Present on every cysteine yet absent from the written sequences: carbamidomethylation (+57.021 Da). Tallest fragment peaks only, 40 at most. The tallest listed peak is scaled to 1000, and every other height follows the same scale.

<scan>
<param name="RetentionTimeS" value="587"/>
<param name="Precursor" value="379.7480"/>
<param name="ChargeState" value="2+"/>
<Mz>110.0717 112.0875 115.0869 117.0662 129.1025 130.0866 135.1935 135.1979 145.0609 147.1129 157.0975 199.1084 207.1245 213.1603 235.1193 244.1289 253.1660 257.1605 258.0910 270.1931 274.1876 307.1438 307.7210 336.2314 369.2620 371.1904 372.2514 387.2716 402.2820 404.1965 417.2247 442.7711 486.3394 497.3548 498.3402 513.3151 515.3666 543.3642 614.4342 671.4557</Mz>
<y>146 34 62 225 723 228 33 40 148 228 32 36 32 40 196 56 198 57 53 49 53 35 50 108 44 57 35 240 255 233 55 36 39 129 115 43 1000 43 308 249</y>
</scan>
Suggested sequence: SGVIRVK [very high]
Modified residues: none
Formula: C33H63N11O9
Share of listed intensity explained: 72%
Bond coverage: 6 of 6
Protein match: Phosphatidylcholine transfer protein (Pctp, P53808)
Residues: 147-153
Species: Mus musculus
Observed mass: 757.481 Da
Peak identities:
y4: 515.3666
y1-18: 129.1025
y5: 614.4342
y3: 402.2820
y6: 671.4557
y1-17: 130.0866
y1: 147.1129
a2: 117.0662
b2: 145.0609
y4-18: 497.3548
y4-17: 498.3402
y6^2: 336.2314
b5^2: 257.1605
b3: 244.1289
y5^2: 307.7210
int. IR: 270.1931
int. VIR: 369.2620
b5: 513.3151
int. VI: 213.1603
imm(R-17): 112.0875
int. GV: 157.0975

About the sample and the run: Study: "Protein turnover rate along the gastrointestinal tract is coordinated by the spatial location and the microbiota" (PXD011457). Sample species: Mus musculus. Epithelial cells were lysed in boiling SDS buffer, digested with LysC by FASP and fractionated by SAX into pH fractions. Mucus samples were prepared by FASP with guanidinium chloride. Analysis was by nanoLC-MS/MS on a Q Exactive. Sample details: fraction: SAX fraction pH 11. Acquired with HCD fragmentation.